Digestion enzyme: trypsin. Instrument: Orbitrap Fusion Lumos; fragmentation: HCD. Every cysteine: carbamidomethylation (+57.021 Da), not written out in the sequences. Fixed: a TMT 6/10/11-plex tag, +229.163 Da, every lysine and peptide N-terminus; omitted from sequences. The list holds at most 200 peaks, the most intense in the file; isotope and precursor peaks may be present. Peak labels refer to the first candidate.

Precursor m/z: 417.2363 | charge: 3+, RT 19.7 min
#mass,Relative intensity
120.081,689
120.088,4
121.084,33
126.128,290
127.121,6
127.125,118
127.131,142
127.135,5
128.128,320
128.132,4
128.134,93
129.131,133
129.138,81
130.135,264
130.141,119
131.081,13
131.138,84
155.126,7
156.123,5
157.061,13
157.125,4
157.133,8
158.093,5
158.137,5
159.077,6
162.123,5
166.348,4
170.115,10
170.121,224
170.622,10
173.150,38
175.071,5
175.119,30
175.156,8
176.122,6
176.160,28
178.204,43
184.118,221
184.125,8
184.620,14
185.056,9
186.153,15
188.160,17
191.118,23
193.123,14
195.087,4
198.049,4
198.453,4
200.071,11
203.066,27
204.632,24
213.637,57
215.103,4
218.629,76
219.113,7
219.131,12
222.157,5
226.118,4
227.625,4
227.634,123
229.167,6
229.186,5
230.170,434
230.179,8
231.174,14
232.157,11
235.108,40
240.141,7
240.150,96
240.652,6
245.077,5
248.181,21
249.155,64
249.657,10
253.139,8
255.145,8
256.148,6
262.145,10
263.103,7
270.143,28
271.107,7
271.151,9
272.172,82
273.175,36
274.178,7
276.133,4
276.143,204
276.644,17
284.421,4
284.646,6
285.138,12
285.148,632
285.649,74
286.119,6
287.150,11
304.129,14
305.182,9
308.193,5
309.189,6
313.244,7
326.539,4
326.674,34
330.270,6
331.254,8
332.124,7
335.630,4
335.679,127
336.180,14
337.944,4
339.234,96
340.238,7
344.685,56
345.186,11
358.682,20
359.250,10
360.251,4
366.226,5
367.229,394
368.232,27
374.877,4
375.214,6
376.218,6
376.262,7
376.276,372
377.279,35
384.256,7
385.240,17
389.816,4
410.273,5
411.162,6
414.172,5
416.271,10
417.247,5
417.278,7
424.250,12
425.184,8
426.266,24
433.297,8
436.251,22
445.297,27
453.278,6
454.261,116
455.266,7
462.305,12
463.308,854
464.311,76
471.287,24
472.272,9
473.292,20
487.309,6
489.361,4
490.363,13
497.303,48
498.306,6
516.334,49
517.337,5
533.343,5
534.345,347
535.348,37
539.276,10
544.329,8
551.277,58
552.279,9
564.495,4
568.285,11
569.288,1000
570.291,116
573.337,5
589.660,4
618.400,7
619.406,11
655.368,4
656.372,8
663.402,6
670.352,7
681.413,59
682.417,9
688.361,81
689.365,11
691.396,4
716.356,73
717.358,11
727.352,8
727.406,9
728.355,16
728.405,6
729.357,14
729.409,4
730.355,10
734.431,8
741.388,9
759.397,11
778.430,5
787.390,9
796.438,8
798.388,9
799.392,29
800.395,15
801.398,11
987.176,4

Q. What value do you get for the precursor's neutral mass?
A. With 1.00728 as the proton mass, (m/z − 1.00728) × 3 = 1248.687 Da.

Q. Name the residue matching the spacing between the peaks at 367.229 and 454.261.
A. The gap equals 87.032 and corresponds to serine (S), which has a residue mass of 87.032.

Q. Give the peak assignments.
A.
376.276 y1+ +K
463.308 y2+ +S
232.157 y2++
534.345 y3+ +A
681.413 y4+ +F
796.438 y5+ +D
367.229 b1+ +H
184.118 b1++
454.261 b2+ +S
227.634 b2++
569.288 b3+ +D
285.148 b3++
716.356 b4+ +F
358.682 b4++
787.390 b5+ +A
359.250 y1-NH3+
445.297 y2-H2O+
516.334 y3-H2O+
663.402 y4-H2O+
778.430 y5-H2O+
436.251 b2-H2O+
218.629 b2-H2O++
551.277 b3-H2O+
276.143 b3-H2O++
339.234 a1+
426.266 a2+
688.361 a4+
759.397 a5+
131.081 int. AS-CO
159.077 int. AS
175.071 int. SD-CO
185.056 int. SD-H2O
191.118 int. FA-CO
203.066 int. SD
219.113 int. FA
235.108 int. DF-CO
263.103 int. DF
120.081 Imm-F
230.170 intact tag
126.128 reporter
127.121 reporter
127.125 reporter
127.131 reporter
127.135 reporter
128.128 reporter
128.132 reporter
128.134 reporter
129.131 reporter
129.138 reporter
130.135 reporter
130.141 reporter
131.138 reporter
121.084 Imm-F isotope
184.620 b1++ isotope
219.131 b2-H2O++ isotope
231.174 intact tag isotope
276.644 b3-H2O++ isotope
285.649 b3++ isotope
340.238 a1+ isotope
360.251 y1-NH3+ isotope
368.232 b1+ isotope
377.279 y1+ isotope
455.266 b2+ isotope
464.311 y2+ isotope
517.337 y3-H2O+ isotope
535.348 y3+ isotope
552.279 b3-H2O+ isotope
570.291 b3+ isotope
682.417 y4+ isotope
689.365 a4+ isotope
717.358 b4+ isotope

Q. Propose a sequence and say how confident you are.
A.
1) HSDFASK	secure

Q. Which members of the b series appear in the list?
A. b1, b2, b3, b4 and b5.

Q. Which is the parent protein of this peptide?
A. Vitamin D-binding protein (Gc, P21614), residues 445 to 451.

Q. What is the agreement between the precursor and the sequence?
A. Calculated m/z: 417.2362; error: +0.2 ppm.